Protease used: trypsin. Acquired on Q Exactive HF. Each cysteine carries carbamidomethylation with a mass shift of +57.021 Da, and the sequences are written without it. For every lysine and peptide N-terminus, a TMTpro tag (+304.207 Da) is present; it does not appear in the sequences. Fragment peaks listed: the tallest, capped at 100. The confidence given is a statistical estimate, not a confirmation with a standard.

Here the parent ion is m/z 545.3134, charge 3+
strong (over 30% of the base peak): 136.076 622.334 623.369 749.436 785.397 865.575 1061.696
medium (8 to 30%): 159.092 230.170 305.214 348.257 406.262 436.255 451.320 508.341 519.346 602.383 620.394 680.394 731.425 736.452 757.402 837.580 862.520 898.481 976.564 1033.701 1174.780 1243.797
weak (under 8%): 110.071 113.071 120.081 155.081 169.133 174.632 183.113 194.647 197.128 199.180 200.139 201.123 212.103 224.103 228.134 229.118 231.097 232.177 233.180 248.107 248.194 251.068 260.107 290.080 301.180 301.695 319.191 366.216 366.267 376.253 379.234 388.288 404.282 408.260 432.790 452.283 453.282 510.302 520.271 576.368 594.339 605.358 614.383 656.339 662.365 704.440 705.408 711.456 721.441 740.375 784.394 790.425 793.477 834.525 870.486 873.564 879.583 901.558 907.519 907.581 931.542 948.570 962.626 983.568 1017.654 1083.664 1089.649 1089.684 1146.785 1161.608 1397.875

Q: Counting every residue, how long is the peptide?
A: Peptide length = 8 residues.

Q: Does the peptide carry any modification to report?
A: No.

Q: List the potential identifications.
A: MWYLLDGK
Reliability: 99%
Runners-up: -

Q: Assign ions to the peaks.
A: {"451.320": "y1", "508.341": "y2", "623.369": "y3", "736.452": "y4", "436.255": "b1", "622.334": "b2", "785.397": "b3", "898.481": "b4", "605.358": "y3-H2O", "408.260": "a1", "594.339": "a2", "757.402": "a3", "870.486": "a4", "136.076": "immonium Y", "159.092": "immonium W", "305.214": "whole tag"}

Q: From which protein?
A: Large ribosomal subunit protein uL13m (Mrpl13, F7FDQ1), residues 17 to 24.

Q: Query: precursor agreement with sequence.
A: m/z calculated: 545.3138. Resulting error: -0.7 ppm.